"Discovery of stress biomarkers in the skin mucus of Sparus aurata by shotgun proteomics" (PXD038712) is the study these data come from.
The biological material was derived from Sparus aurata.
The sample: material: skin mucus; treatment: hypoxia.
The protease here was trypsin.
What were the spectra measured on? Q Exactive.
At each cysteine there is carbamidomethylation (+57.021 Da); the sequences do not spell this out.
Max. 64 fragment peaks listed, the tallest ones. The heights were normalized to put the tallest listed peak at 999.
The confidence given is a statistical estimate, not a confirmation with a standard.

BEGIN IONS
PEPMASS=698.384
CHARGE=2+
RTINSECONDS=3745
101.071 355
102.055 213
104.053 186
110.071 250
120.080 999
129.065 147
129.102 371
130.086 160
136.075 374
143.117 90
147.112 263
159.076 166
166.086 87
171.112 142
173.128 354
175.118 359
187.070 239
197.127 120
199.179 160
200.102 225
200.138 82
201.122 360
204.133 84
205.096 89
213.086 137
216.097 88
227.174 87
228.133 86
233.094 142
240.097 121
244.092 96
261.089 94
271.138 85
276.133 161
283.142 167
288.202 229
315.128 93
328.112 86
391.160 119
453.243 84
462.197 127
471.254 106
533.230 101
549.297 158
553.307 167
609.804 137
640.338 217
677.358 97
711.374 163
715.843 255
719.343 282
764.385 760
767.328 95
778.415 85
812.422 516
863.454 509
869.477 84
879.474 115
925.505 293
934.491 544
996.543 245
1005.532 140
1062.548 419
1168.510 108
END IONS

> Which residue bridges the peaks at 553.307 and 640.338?
Gap 87.031: serine (S), residue mass 87.032.

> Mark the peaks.
175.118 (y1 +R) | 553.307 (y5) | 640.338 (y6 +S) | 711.374 (y7 +A) | 812.422 (y8 +T) | 925.505 (y9 +I) | 996.543 (y10 +A) | 201.122 (b2 +SL) | 471.254 (b5 +AQA) | 453.243 (b5-H2O) | 173.128 (a2) | 271.138 (AQA internal) | 101.071 (immonium Q)

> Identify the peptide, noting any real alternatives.
SLAQAITASPSPPR (almost certain)

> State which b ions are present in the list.
b2 and b5.

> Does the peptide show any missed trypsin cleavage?
No missed cleavages.

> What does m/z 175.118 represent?
The annotation at m/z 175.118 is y1, which stands for the last residue (R), charge 1+.

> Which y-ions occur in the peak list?
y1, y5, y6, y7, y8, y9 and y10.